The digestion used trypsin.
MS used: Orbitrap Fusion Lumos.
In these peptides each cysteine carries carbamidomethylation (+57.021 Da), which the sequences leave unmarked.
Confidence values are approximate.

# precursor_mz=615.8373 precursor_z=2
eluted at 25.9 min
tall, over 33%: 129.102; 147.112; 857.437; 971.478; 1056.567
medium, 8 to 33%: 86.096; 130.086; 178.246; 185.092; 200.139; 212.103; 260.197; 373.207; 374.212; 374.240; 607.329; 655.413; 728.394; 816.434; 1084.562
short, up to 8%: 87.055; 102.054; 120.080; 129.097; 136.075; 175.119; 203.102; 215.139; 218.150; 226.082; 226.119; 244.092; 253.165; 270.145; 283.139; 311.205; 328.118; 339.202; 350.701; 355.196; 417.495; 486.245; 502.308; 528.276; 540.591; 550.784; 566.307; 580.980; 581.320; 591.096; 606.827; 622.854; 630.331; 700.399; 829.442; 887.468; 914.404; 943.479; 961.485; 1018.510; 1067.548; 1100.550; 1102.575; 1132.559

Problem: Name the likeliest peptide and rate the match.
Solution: LREESIENIK - almost certain, 99%

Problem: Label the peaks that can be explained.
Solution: 86.096 immonium L/I, 87.055 immonium N, 102.054 immonium E, 129.102 y1-H2O, 130.086 y1-NH3, 147.112 y1, 226.082 internal EN-H2O, 244.092 internal EN, 253.165 b2-NH3, 260.197 y2, 374.240 y3, 486.245 b8^2, 528.276 b4, 550.784 y9-NH3^2, 606.827 p-H2O^2, 607.329 p-NH3^2, 700.399 a6, 728.394 b6, 829.442 a7, 857.437 b7, 943.479 y8-H2O, 961.485 y8, 971.478 b8, 1056.567 a9, 1084.562 b9, 1100.550 y9-NH3

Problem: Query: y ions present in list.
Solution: y1, y2, y3 and y8.